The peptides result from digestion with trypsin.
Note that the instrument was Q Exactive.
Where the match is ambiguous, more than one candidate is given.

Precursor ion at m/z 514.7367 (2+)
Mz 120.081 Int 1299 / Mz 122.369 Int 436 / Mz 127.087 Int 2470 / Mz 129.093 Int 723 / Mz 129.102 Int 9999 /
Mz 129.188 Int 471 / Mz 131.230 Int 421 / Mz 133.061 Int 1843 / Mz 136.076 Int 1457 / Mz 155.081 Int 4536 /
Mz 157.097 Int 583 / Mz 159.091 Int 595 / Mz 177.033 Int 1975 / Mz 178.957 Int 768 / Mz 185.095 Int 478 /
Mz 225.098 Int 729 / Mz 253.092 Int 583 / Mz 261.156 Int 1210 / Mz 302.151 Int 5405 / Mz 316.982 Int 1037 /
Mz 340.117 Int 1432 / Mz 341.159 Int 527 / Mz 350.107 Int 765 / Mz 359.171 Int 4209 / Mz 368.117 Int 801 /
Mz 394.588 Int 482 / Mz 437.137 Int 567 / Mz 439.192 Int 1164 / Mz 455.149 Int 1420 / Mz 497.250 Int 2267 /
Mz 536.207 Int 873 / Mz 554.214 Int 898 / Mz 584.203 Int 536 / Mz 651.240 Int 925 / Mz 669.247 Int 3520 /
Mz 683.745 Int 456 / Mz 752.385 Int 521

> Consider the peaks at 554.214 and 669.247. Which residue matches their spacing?
The separation is 115.033, consistent with aspartate (D) at residue mass 115.027.

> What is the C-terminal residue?
The residue is asparagine (N).

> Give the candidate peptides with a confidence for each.
* DDHSVDVKN (secure, 99%)

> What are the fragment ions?
133.061 = y(1), 261.156 = y(2), 350.107 = b(3)-H2O, 368.117 = b(3), 437.137 = b(4)-H2O, 439.192 = internal DHSV, 455.149 = b(4), 536.207 = b(5)-H2O, 554.214 = b(5), 651.240 = b(6)-H2O, 669.247 = b(6)

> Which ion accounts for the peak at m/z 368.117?
m/z 368.117 corresponds to b(3), i.e. the first 3 residues (DDH), charge 1+.

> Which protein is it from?
GPI anchored protein, putative (AFUA_4G09600, Q4WPK6, Aspergillus fumigatus), residues 373 to 381.

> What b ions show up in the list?
b3, b4, b5 and b6.

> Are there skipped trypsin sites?
Cleavage did not occur after K8; the total is 1.